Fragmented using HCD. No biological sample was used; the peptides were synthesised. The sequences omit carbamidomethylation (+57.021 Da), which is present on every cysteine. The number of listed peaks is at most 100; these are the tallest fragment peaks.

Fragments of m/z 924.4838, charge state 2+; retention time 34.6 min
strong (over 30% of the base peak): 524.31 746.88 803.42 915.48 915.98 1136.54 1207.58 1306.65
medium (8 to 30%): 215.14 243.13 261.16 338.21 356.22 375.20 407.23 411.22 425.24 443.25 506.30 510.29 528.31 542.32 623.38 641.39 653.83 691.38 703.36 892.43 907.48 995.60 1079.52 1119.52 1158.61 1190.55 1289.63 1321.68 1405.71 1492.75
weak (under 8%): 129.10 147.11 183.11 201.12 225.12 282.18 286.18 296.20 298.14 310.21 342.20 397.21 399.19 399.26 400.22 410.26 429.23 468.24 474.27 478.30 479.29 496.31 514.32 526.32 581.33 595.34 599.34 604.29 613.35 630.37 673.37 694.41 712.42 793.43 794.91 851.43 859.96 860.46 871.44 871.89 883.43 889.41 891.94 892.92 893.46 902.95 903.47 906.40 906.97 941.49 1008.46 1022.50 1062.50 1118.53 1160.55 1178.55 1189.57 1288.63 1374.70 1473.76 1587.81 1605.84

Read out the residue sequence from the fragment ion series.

Precursor (2+) at m/z 924.4838: neutral mass 1846.953 Da.

y series (read from the C-terminus; start 19.018, water plus a proton):
y1 147.11: +128.09 = K
y2 261.16: +114.05 = N
y3 375.20: +114.04 = N
y4 474.27: +99.07 = V
y5 630.37: +156.10 = R
y6 793.43: +163.06 = Y
y7 907.48: +114.05 = N
y8 1022.50: +115.02 = D
y9 1079.52: +57.02 = G
y10 1136.54: +57.02 = G
y11 1207.58: +71.04 = A
y12 1306.65: +99.07 = V
y13 1405.71: +99.06 = V
y14 1492.75: +87.04 = S
y15 1605.84: +113.09 = L/I
From the last y ion to the intact peptide (MH+): 242.12 = maybe E + L/I, or K + N, or N + Q; order not shown

b series | from N-terminus | start H+ (1.007):
b2 243.13: +242.12 = maybe E + L/I, or K + N; order not shown
b3 356.22: +113.09 = L/I
b4 443.25: +87.03 = S
b5 542.32: +99.07 = V
b6 641.39: +99.07 = V
b7 712.42: +71.03 = A
b ion 941.49: +229.07 = maybe D + N; order not shown
b ion 1374.70: +433.21 = residues left unassigned
b ion 1473.76: +99.06 = V
b ion 1587.81: +114.05 = N
Going from the last b ion to the whole peptide (MH+ minus water): 242.14 = maybe E + L/I, or K + N; order not shown

Together the steps give {242.12}LSVVAGGDNYRVNNK, with each open stretch written as its mass. Any L could be I.

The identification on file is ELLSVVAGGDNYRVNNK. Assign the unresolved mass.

- EL: calculated 242.127, observed 242.12
Calculated mass 1846.954 Da; observed 1846.953 Da.

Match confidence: 99%
Peak annotations:
1207.58  y11
1136.54  y10
1306.65  y12
915.98  p-H2O^2 iso1
915.48  p-H2O^2
524.31  b5-H2O
746.88  y14^2
803.42  y15^2
243.13  b2
425.24  b4-H2O
907.48  y7
1079.52  y9
1492.75  y14
443.25  b4
356.22  b3
542.32  b5
653.83  y12^2
1405.71  y13
1190.55  y11-NH3
623.38  b6-H2O
641.39  b6
215.14  a2
703.36  y13^2
1119.52  y10-NH3
375.20  y3
338.21  b3-H2O
1289.63  y12-NH3
261.16  y2
630.37  y5
514.32  a5
604.29  y11^2
694.41  b7-H2O
129.10  y1-H2O
1022.50  y8
712.42  b7
1587.81  b15
941.49  b10
1189.57  y11-H2O
860.46  y16^2 iso1
225.12  b2-H2O
1473.76  b14
147.11  y1
859.96  y16^2
399.26  internal LSVV
794.91  y15-NH3^2
286.18  internal SVV
201.12  internal LS
474.27  y4
1062.50  y9-NH3
1118.53  y10-H2O
1605.84  y15
1374.70  b13
793.43  y6
183.11  internal LS-H2O
1288.63  y12-H2O
851.43  b16^2